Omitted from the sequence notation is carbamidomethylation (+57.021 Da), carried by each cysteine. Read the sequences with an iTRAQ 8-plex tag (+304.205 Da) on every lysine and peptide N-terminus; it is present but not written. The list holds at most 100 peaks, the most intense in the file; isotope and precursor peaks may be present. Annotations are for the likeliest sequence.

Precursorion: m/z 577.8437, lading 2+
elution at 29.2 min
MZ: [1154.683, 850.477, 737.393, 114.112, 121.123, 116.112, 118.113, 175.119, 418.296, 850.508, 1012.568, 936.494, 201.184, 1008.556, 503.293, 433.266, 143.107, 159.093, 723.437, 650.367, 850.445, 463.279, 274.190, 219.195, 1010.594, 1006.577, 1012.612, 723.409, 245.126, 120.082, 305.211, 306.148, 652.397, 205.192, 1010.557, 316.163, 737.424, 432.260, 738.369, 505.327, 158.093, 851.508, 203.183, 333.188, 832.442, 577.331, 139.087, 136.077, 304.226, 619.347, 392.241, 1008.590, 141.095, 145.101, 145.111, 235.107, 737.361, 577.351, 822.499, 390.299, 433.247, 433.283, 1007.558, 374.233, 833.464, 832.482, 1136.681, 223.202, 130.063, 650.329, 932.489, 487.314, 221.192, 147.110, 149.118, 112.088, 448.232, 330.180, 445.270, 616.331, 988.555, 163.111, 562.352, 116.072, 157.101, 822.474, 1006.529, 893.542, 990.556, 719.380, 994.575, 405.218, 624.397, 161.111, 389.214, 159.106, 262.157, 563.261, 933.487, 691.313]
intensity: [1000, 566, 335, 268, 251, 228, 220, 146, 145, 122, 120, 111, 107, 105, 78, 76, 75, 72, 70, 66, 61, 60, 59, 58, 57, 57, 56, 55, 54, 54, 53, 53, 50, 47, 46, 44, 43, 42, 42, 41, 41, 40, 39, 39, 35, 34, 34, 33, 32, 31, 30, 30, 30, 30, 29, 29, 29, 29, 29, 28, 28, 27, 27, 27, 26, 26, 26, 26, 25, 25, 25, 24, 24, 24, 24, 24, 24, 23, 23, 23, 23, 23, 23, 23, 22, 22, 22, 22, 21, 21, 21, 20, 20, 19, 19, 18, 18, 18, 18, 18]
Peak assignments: y1 = 175.119, y3 = 333.188, y4 = 432.260, y5 = 503.293, y6 = 650.367, y7 = 737.393, b1 = 418.296, b2 = 505.327, b3 = 652.397, b4 = 723.437, b5 = 822.499, b6 = 893.542, y1-NH3 = 158.093, y2-NH3 = 245.126, y3-NH3 = 316.163, y7-H2O = 719.380, b2-H2O = 487.314, a1 = 390.299, a3 = 624.397, parent = 1154.683, imm. R-NH3 = 112.088, cleaved tag = 305.211, reporter = 114.112, reporter = 116.112, reporter = 118.113, reporter = 121.123
Putative peptide: LSFAVASR, 0.99
Mods: only the fixed ones; Theoretical neutral mass: 1153.6762 Da; Explained intensity: 49%; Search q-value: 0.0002; Measured neutral mass: 1153.673 Da

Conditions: Taxonomy: Felis catus. The sample: time: 7 days post-infection. Proteins were subjected to digestion with trypsin. The measurements were made on TripleTOF 5600.